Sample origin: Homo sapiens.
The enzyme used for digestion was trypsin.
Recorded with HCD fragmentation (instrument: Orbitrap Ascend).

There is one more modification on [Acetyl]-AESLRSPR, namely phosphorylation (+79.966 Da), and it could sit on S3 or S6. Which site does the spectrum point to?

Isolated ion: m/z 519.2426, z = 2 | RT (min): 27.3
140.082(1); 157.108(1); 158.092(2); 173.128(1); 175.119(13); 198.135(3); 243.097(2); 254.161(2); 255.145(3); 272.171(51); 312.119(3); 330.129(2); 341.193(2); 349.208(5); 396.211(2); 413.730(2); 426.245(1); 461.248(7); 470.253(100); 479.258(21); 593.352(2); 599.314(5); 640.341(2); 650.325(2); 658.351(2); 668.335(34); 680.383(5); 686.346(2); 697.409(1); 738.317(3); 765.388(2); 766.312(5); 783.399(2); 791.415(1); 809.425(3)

S6 is the site: [Acetyl]-AESLRS[Phospho]PR. The fragment evidence, b3 at 330.129 and b5 at 599.314, agrees with S6 but not with S3.

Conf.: 0.99
Assignments: 470.253 prec-H3PO4²⁺ | 272.171 y2 | 668.335 b6-H3PO4 | 175.119 y1 | 349.208 y6-H3PO4²⁺ | 766.312 b6 | 599.314 b5 | 312.119 b3-H2O | 738.317 a6 | 255.145 y2-NH3 | 330.129 b3 | 341.193 y3-H3PO4 | 243.097 b2 | 254.161 y2-H2O | 413.730 y7-H3PO4²⁺ | 765.388 b7-H3PO4 | 158.092 y1-NH3 | 697.409 y6-H3PO4 | 157.108 y1-H2O